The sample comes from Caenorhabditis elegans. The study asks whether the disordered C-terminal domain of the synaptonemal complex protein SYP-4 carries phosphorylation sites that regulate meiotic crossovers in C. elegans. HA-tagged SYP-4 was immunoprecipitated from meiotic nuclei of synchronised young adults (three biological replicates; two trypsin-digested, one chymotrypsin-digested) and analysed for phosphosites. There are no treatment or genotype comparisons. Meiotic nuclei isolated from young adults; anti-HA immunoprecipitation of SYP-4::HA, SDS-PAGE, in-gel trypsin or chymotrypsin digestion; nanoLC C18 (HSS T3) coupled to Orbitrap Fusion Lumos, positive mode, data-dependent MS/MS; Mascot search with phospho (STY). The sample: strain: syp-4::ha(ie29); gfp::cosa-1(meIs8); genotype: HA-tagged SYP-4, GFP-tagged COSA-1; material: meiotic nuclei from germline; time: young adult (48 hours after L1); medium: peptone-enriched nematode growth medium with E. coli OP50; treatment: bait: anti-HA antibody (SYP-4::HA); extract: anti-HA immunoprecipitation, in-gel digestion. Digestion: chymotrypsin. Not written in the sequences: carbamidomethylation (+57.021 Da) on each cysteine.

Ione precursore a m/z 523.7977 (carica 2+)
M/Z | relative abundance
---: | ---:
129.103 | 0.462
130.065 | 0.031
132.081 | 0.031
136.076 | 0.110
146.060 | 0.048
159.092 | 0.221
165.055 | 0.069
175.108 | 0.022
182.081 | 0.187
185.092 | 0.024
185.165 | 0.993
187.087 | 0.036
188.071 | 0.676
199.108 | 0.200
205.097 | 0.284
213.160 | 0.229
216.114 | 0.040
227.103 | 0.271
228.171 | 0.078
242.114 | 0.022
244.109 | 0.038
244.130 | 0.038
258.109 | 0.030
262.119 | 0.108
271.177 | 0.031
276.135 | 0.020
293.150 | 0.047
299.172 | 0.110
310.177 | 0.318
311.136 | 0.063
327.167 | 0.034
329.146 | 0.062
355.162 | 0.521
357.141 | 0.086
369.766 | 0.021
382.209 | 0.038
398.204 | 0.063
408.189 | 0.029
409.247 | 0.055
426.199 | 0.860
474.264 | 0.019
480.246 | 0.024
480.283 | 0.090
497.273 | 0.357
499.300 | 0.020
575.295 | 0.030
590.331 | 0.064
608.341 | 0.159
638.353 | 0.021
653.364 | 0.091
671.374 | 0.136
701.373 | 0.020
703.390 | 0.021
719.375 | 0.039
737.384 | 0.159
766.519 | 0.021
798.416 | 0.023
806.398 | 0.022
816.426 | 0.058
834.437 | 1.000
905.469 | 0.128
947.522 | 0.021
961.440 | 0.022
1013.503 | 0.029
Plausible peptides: {"VLPEQAVKY": "99%"}
Mods: none
Chemical formula: C49H79N11O14
Theoretical neutral mass: 1045.5808 Da
Mass error: +0.0 ppm
Matched intensity: 57%
Bonds covered: 8 of 8
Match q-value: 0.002
Source protein: Propionyl-CoA carboxylase alpha chain, mitochondrial (pcca-1, Q19842)
Residues: 634-642
Residues the ladder does not order: none
Peaks accounted for: 182.081 (y1), 310.177 (y2), 409.247 (y3), 480.283 (y4), 608.341 (y5), 737.384 (y6), 834.437 (y7), 947.522 (y8), 474.264 (y8^2), 213.160 (b2), 638.353 (b6), 293.150 (y2-NH3), 719.375 (y6-H2O), 816.426 (y7-H2O), 185.165 (a2), 299.172 (internal-QAV), 311.136 (internal-EQA-H2O), 329.146 (internal-EQA), 355.162 (internal-PEQ), 426.199 (internal-PEQA), 653.364 (internal-PEQAVK), 136.076 (immonium Y)